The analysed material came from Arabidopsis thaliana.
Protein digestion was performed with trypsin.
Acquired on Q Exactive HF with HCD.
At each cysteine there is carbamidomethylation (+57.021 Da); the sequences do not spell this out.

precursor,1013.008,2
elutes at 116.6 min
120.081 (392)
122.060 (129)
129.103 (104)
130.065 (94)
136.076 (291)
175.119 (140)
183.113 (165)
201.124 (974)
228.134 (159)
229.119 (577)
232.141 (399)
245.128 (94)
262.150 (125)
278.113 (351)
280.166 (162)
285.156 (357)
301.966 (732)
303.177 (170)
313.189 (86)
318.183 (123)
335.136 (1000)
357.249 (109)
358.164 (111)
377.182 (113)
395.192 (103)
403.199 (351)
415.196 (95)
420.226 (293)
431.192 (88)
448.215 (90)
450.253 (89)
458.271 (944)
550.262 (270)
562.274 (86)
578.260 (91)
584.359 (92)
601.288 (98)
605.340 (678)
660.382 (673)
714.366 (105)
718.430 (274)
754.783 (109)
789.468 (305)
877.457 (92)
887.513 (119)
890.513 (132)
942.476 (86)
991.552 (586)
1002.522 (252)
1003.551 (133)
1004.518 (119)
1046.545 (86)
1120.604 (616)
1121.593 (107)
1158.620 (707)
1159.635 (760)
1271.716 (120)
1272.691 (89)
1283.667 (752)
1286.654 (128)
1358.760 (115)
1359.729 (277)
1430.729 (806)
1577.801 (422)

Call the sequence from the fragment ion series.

The 2+ precursor ion, m/z 1013.008, has neutral mass 2024.001 Da.

y ions, from the C-terminus, starting at water plus a proton (19.018):
y1 175.119: +156.101 = R
y2 262.150: +87.031 = S
y4 458.271: +196.121 = a gap consistent with P + V
y5 605.340: +147.069 = F
y6 718.430: +113.090 = L/I
y7 789.468: +71.038 = A
y8 890.513: +101.045 = T
y9 991.552: +101.039 = T
y10 1120.604: +129.052 = E
y11 1283.667: +163.063 = Y
y12 1430.729: +147.062 = F
y13 1577.801: +147.072 = F
Remaining mass between the last y ion and MH+: 447.21 = unidentified residues

From the N-terminus, the b series, with one proton (1.007) as its origin:
b2 278.113: +277.106 = a gap consistent with N + Y
b3 335.136: +57.023 = G
b4 448.215: +113.079 = L/I

The steps fix <277.106>GLFFYETTALF<196.121>SR, where a mass stands for residues that they leave open. L stands for leucine or isoleucine, which have the same mass.

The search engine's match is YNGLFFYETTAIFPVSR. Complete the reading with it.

Gap 277.106 -> YN (277.106)
Gap 196.121 -> PV (196.121)
The whole peptide comes to 2024.004 Da, against 2024.001 measured.

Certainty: secure
Peaks accounted for: y(1) +R 175.119, y(2) +S 262.150, y(4) +PV 458.271, y(5) +F 605.340, y(6) +I 718.430, y(7) +A 789.468, y(8) +T 890.513, y(9) +T 991.552, y(10) +E 1120.604, y(11) +Y 1283.667, y(12) +F 1430.729, y(13) +F 1577.801, b(2) +YN 278.113, b(3) +G 335.136, b(4) +L 448.215, y(2)-NH3 245.128, b(4)-NH3 431.192, b(5)-NH3 578.260, a(4) 420.226, NGL internal 285.156, GLF internal 318.183, F immonium 120.081, Y immonium 136.076